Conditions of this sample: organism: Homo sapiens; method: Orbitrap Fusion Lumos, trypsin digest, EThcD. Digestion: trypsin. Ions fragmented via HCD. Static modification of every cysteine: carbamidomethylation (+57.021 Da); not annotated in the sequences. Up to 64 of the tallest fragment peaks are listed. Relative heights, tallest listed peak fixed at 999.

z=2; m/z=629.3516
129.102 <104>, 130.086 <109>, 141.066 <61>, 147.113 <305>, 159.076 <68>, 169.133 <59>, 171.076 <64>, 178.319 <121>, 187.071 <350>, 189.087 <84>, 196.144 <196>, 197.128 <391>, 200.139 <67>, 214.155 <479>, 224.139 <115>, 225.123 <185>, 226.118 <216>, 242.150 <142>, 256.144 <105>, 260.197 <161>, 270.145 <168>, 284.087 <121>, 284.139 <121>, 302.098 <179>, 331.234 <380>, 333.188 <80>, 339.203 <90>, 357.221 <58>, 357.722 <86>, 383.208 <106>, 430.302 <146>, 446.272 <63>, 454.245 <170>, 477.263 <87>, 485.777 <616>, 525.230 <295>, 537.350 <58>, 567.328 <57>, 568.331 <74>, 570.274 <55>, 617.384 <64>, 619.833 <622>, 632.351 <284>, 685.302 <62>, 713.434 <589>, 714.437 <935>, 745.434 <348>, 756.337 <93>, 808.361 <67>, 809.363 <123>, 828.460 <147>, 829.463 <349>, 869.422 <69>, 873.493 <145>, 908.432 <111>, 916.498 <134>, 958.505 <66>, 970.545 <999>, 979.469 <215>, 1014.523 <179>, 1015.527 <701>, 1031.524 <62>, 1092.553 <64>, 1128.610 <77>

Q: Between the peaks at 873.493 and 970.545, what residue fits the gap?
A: Taking the difference yields 97.052, in agreement with proline (P), residue mass 97.053.

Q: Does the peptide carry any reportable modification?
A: Nope.

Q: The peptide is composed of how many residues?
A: Length: 11 residues.

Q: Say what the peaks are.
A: y3 at 333.188, y4 at 446.272, y5 at 632.351, y6 at 745.434, y7 at 873.493, y8 at 970.545, y8++ at 485.777, b2 at 189.087, y8-NH3++ at 477.263, b2-H2O at 171.076, b3-H2O at 270.145, internal PQI at 339.203

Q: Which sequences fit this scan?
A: TSVPQIWIGTR
Probability: 0.99
Likely co-fragmented peptide: QLGEDPWVAIK/2 at m/z 628.34, with y1 at 147.113, b2 at 242.150, y2 at 260.197, y3 at 331.234, y4 at 430.302, y6 at 713.434, y7 at 828.460, y9 at 1014.523